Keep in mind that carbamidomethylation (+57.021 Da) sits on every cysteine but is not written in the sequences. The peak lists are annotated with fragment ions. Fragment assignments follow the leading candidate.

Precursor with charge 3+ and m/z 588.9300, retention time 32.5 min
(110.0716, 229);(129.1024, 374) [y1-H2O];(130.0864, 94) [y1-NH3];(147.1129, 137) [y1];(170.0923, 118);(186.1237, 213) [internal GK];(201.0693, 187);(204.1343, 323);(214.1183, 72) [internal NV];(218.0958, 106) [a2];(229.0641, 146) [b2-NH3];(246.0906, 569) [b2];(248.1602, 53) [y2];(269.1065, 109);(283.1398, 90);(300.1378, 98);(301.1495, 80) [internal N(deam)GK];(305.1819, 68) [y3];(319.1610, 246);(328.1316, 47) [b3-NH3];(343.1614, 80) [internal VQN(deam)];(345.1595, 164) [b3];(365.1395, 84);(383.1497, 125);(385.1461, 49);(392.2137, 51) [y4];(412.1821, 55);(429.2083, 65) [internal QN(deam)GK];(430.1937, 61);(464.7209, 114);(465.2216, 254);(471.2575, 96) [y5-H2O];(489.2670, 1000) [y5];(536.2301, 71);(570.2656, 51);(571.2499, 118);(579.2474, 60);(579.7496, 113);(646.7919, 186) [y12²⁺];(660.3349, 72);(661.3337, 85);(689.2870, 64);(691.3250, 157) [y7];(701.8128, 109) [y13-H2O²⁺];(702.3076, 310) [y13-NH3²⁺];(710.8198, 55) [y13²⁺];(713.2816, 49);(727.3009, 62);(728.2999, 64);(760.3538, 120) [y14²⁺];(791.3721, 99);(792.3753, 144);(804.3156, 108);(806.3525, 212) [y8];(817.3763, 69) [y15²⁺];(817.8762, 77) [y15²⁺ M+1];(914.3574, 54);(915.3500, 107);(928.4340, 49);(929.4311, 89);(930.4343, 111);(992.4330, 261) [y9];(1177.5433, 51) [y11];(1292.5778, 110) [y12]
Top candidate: MNVQN(deam)GKWDSDPSGTK - 90%
PTMs: deamidation on N5
Formula: C73H113N21O28S
Theoretical neutral mass: 1763.7785 Da
Taxon: Homo sapiens

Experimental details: Sample organism: Homo sapiens. Fragmentation technique: HCD.